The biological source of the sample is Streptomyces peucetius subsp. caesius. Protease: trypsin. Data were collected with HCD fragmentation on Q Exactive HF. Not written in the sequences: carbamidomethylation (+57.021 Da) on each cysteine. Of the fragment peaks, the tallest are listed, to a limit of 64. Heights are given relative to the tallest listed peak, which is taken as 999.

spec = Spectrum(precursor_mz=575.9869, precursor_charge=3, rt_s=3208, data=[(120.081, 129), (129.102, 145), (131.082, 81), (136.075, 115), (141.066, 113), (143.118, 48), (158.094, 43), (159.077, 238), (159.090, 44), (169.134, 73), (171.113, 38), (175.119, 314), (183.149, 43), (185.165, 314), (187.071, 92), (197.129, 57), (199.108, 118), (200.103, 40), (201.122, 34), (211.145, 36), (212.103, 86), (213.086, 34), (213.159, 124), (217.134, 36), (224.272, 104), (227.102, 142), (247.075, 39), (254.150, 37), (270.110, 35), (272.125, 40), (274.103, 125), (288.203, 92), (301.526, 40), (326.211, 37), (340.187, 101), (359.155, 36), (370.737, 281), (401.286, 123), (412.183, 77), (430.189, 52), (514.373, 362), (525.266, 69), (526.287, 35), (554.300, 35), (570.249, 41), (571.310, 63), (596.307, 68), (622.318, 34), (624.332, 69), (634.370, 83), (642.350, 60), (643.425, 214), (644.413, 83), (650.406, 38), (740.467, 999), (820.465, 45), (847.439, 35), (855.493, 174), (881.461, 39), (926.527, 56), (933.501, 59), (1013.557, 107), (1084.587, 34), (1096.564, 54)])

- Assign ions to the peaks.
  131.08 int GT-CO, 141.07 int GT-H2O, 143.12 int LG-CO, 158.09 y1-NH3, 159.08 int GT, 171.11 int LG, 175.12 y1, 185.17 a2, 187.07 int AD, 199.11 int PE-CO, 213.09 int DP, 213.16 b2, 227.10 int PE, 272.13 int EAA, 274.10 int SAD, 288.20 y2, 340.19 int PEL, 359.16 int GTEA, 370.74 y6^2, 401.29 y3, 514.37 y4, 571.31 b6, 624.33 b7-H2O, 642.35 b7, 643.43 y5, 740.47 y6, 855.49 y7, 926.53 y8, 1013.56 y9, 1084.59 y10

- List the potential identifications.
  VLGTEAAASADPELLLR - almost certain

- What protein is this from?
  Pyruvate dehydrogenase (Acetyl-transferring) E1 component subunit alpha (pdhA, A0ABY6IHU1), residues 40 to 56.

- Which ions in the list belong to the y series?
  y1, y2, y3, y4, y5, y6, y7, y8, y9 and y10.

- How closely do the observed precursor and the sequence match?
  Since the calculated m/z is 575.9842, the error works out to +4.6 ppm.

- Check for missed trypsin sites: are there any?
  Zero missed sites.